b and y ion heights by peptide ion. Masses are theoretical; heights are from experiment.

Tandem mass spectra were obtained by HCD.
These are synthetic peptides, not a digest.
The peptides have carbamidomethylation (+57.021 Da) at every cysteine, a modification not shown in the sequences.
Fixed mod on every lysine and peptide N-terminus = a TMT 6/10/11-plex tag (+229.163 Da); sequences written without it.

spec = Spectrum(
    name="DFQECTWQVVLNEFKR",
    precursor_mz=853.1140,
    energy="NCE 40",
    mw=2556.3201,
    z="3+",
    ions=[(175.12, 83, "y1"), (340.23, 16, "y3^2"), (345.20, 80, "b1"), (492.27, 47, "b2"), (518.31, 11, "y6^2"), (532.38, 13, "y2"), (617.38, 16, "y8^2"), (620.32, 66, "b3"), (679.45, 20, "y3"), (749.37, 100, "b4"), (909.40, 62, "b5"), (922.53, 46, "y5"), (1010.45, 80, "b6"), (1035.61, 63, "y6"), (1134.68, 55, "y7"), (1196.52, 25, "b7"), (1233.75, 37, "y8"), (1324.58, 16, "b8"), (1361.81, 33, "y9"), (1547.89, 27, "y10")]
)

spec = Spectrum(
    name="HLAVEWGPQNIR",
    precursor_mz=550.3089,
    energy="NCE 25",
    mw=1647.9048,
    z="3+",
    ions=[(175.12, 4, "y1"), (240.66, 7, "b2^2"), (276.18, 26, "b3^2"), (288.20, 3, "y2"), (314.18, 28, "y5^2"), (325.71, 22, "b4^2"), (342.69, 17, "y6^2"), (367.23, 10, "b1"), (390.23, 42, "b5^2"), (402.25, 6, "y3"), (435.73, 20, "y7^2"), (480.31, 12, "b2"), (483.27, 13, "b6^2"), (500.25, 1, "y8^2"), (511.78, 37, "b7^2"), (530.30, 5, "y4"), (551.35, 100, "b3"), (560.31, 1, "b8^2"), (627.36, 52, "y5"), (650.42, 24, "b4"), (684.38, 71, "y6"), (779.46, 54, "b5"), (870.46, 38, "y7"), (965.54, 6, "b6"), (999.50, 15, "y8"), (1022.56, 6, "b7"), (1098.57, 3, "y9")]
)

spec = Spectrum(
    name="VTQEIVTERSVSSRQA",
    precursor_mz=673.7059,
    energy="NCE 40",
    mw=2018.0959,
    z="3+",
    ions=[(218.11, 4, "y2"), (329.24, 28, "b1"), (374.21, 3, "y3"), (430.29, 17, "b2"), (445.74, 16, "y8^2"), (461.25, 6, "y4"), (510.27, 3, "y9^2"), (548.28, 14, "y5"), (558.34, 32, "b3"), (560.79, 2, "y10^2"), (610.32, 4, "y11^2"), (643.37, 9, "b9^2"), (647.35, 9, "y6"), (666.87, 15, "y12^2"), (686.89, 4, "b10^2"), (687.39, 100, "b4"), (731.39, 3, "y13^2"), (734.38, 23, "y7"), (736.42, 4, "b11^2"), (779.94, 5, "b12^2"), (795.42, 3, "y14^2"), (800.47, 33, "b5"), (823.45, 8, "b13^2"), (845.94, 17, "y15^2"), (899.54, 11, "b6"), (901.50, 4, "b14^2"), (1129.63, 2, "b8")]
)

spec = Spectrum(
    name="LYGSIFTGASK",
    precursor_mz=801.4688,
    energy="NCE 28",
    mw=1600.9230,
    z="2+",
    ions=[(343.25, 100, "b1"), (376.28, 32, "y1"), (463.31, 27, "y2"), (506.32, 48, "b2"), (534.34, 12, "y3"), (563.34, 23, "b3"), (591.37, 43, "y4"), (630.35, 5, "y10^2"), (650.37, 40, "b4"), (692.41, 45, "y5"), (763.46, 50, "b5"), (839.48, 75, "y6"), (910.52, 30, "b6"), (952.57, 15, "y7"), (1011.57, 19, "b7"), (1039.60, 11, "y8"), (1068.59, 9, "b8"), (1096.62, 32, "y9"), (1139.63, 16, "b9"), (1226.66, 10, "b10"), (1259.68, 55, "y10")]
)